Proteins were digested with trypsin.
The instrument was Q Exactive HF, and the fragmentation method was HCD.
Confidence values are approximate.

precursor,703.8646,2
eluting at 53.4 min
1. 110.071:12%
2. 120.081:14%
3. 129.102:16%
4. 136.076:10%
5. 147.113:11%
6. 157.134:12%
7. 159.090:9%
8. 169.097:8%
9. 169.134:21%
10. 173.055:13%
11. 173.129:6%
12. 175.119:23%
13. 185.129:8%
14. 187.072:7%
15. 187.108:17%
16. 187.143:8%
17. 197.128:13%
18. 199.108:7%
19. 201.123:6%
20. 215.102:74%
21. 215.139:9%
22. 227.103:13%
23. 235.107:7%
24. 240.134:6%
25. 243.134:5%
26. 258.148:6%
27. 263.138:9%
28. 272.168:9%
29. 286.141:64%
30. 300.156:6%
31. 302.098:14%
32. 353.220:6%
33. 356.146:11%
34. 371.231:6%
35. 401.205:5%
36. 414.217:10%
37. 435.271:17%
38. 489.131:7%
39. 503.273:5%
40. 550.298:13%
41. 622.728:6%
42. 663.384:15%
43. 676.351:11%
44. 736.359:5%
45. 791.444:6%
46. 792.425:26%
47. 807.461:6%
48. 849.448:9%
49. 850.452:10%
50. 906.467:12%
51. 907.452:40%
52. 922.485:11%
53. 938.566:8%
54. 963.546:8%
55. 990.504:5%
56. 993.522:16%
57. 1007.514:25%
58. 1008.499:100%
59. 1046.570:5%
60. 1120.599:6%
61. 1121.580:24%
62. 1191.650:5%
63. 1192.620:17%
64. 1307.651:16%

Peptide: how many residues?
Its length is 12 residues.

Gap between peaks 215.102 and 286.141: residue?
The separation is 71.039, consistent with alanine (A) at residue mass 71.037.

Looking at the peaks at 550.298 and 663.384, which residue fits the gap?
It works out to 113.086, which fits leucine or isoleucine (L/I) (residue mass 113.084).

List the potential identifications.
VDALTDEIN(deam)FLR, 0.99

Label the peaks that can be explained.
120.081  immonium F
157.134  internal AL-CO
175.119  y_1
185.129  internal AL
187.072  internal DA
187.108  a_2
187.143  internal LT-CO
197.128  internal LT-H2O
215.102  b_2
215.139  internal LT
243.134  internal EI
258.148  a_3
286.141  b_3
300.156  internal DAL
401.205  internal DALT
435.271  y_3
550.298  y_4
663.384  y_5
792.425  y_6
907.452  y_7
1008.499  y_8
1121.580  y_9
1192.620  y_10
1307.651  y_11

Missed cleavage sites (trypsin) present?
None present.

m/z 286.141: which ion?
For m/z 286.141, the assignment is b_3: the first 3 residues (VDA), charge 1+.

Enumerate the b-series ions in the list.
b2 and b3.

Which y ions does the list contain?
y1, y3, y4, y5, y6, y7, y8, y9, y10 and y11.